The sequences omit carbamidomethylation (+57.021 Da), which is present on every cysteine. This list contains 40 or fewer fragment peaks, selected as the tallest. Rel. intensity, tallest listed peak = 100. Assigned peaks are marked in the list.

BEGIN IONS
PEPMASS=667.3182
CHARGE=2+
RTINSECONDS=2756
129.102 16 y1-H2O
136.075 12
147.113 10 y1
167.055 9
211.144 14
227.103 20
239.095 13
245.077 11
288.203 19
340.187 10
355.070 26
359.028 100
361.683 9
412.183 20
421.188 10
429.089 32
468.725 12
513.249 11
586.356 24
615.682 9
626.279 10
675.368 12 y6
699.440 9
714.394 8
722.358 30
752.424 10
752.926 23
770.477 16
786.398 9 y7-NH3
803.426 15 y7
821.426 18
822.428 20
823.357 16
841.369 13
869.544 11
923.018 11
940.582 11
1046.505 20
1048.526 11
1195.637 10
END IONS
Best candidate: [Acetyl]-MEDIQTNAELK 0.90
Monoisotopic mass: 1332.6231 Da | Error: -1.0 ppm | Matched intensity: 9% | Protein's organism: Homo sapiens | Observed mass: 1332.622 Da

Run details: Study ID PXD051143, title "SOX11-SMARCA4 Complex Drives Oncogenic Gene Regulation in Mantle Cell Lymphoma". Organism of origin: Homo sapiens. Recorded for this sample: strain: JVM2; material: nuclear protein extract; genotype: BioID2-SOX11 fusion; treatment: doxycycline 0.1 ug/mL and biotin 50 uM; time: 24 h; extract: streptavidin pull-down of biotinylated proteins. Enzyme used for proteolysis: trypsin. The spectra come from Orbitrap Fusion Lumos, and fragmentation was by HCD.